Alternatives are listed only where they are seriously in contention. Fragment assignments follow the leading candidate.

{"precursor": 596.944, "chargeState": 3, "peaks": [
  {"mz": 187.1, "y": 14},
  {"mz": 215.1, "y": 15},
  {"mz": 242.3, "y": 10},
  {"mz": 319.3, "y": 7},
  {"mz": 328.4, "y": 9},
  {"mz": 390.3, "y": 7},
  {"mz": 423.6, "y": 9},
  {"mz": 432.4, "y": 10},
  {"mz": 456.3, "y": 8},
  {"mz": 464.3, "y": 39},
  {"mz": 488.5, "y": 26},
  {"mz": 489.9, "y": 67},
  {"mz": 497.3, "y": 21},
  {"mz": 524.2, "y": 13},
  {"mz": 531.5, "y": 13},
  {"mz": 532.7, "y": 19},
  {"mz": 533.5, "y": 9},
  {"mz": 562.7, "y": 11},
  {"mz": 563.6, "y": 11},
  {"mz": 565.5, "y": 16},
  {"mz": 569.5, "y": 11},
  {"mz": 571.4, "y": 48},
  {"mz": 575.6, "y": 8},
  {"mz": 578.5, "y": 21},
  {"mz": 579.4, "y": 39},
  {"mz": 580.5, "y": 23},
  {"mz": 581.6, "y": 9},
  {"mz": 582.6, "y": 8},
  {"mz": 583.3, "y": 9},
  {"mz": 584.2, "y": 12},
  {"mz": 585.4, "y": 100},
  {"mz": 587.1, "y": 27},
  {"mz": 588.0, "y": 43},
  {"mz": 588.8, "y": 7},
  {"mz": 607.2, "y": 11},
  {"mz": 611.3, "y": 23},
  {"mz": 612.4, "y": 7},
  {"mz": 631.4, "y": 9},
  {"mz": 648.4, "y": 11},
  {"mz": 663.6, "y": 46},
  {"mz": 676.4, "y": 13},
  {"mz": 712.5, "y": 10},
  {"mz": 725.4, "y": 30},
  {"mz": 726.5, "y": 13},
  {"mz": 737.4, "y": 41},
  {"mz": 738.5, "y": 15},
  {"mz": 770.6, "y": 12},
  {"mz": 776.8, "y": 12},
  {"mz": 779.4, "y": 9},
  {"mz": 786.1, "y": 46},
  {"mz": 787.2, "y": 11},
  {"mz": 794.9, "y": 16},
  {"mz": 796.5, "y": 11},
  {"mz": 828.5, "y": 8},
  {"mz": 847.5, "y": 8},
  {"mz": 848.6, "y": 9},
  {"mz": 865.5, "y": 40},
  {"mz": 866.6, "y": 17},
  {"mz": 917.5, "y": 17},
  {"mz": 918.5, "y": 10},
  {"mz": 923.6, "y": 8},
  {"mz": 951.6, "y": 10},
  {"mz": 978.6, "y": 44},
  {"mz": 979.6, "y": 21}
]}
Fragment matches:
- 464.3: y4
- 611.3: y5 +F
- 725.4: y6 +N
- 796.5: y7 +A
- 571.4: y10++ +PTF
- 607.2: y11++ +A
- 794.9: y14++ +FDN
- 648.4: b6
- 497.3: b9++ +PTF
- 663.6: b12++ +ANF
- 779.4: y7-NH3
- 631.4: b6-NH3
- 488.5: b9-H2O++
- 612.4: y5 M+1
- 726.5: y6 M+1
Suggested sequence: VTFDNAPTFANFDSSR
Conf.: 0.99
PTMs: none | Theoretical neutral mass: 1787.8115 Da | Intensity explained: 26% | Backbone bonds with an ion: 7 of 15 | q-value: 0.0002 | Neutral mass: 1787.810 Da | Order taken from the database: V1-T2, F3-N5, P7-F9, D13-R16

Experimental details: The study's record names Bathymodiolus thermophilus and Bathymodiolus azoricus. Experimental condition: material: gill tissue. Protease for the digest: trypsin. MS2 resolution: low (0.5 m/z tolerance).